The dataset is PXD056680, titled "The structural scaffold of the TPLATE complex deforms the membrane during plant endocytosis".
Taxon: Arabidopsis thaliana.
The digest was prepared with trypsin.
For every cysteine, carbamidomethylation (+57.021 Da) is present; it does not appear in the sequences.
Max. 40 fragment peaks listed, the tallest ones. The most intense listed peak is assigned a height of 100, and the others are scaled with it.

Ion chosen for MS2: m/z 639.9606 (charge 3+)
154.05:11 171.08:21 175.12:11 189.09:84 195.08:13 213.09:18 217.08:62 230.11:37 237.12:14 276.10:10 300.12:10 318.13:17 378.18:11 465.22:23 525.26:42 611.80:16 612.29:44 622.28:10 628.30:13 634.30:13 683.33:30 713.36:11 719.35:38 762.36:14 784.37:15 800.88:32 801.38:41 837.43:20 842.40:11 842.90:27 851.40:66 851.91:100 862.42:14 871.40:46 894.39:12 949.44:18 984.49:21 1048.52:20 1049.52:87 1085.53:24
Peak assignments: 851.91 (y15^2+ 13C) | 189.09 (a2) | 851.40 (y15^2+) | 217.08 (b2) | 871.40 (y8) | 612.29 (y5) | 801.38 (y14^2+ 13C) | 719.35 (y13^2+) | 800.88 (y14^2+) | 683.33 (y6) | 842.90 (y15-NH3^2+) | 1085.53 (y10) | 465.22 (y4) | 984.49 (y9) | 318.13 (b3) | 611.80 (y11^2+) | 784.37 (y7) | 634.30 (precursor-NH3^3+) | 378.18 (y3) | 842.40 (y15-H2O^2+) | 300.12 (b3-H2O)
Candidate sequences: {"SETYSQHTLSTAFSCAK": "99%"}
Formula: C81H124N22O30S | Monoisotopic mass: 1916.8574 Da | Precursor error: +1.3 ppm | Matched intensity: 65% | Bond coverage: 12 of 16 | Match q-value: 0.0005 | Observed mass: 1916.860 Da | Residues whose order the peaks leave open: S1-E2, S5-Q6, C15-K17